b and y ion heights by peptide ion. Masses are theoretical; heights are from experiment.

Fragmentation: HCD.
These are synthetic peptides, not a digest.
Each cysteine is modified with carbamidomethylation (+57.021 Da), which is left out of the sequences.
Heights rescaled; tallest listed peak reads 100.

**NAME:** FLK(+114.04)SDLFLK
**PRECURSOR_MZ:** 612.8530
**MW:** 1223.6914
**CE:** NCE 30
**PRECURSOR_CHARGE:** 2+
147.113[26] "y1"
260.197[22] "y2"
261.160[23] "b2"
353.182[2] "b5++"
407.265[14] "y3"
482.777[37] "y7++"
503.298[39] "b3"
520.349[15] "y4"
539.319[44] "y8++"
590.330[3] "b4"
635.376[10] "y5"
705.357[16] "b5"
722.408[75] "y6"
818.441[21] "b6"
964.546[100] "y7"
1077.630[11] "y8"
1078.593[8] "b8"
END

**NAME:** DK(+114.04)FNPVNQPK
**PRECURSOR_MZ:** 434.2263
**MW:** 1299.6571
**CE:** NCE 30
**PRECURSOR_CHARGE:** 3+
147.113[13] "y1"
244.166[73] "y2"
253.124[3] "b3++"
341.698[50] "y6++"
358.172[17] "b2"
372.224[2] "y3"
486.267[100] "y4"
505.241[24] "b3"
585.336[32] "y5"
619.283[52] "b4"
682.388[62] "y6"
716.336[11] "b5"
796.431[4] "y7"
END

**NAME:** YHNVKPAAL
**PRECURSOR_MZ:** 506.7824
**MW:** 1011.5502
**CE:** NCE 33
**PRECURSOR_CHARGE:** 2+
132.102[11] "y1"
203.139[12] "y2"
274.176[2] "y3"
301.130[100] "b2"
370.198[5] "b6++"
371.229[40] "y4"
405.716[7] "b7++"
415.172[27] "b3"
425.251[68] "y8++"
441.235[11] "b8++"
499.324[18] "y5"
514.241[17] "b4"
598.392[9] "y6"
642.336[4] "b5"
712.435[34] "y7"
739.389[2] "b6"
810.426[4] "b7"
849.494[3] "y8"
881.463[4] "b8"
END

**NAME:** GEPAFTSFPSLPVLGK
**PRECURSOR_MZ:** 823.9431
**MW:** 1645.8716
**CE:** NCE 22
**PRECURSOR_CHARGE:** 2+
204.134[5] "y2"
284.124[2] "b3"
317.218[3] "y3"
355.161[5] "b4"
502.230[13] "b5"
513.340[13] "y5"
603.277[8] "b6"
646.866[1] "y12++"
690.309[6] "b7"
730.911[100] "y14++"
795.432[1] "y15++"
810.508[33] "y8"
837.378[13] "b8"
957.577[11] "y9"
1044.609[14] "y10"
1134.547[5] "b11"
1145.656[18] "y11"
1292.725[8] "y12"
1330.668[1] "b13"
1363.762[1] "y13"
1443.752[3] "b14"
END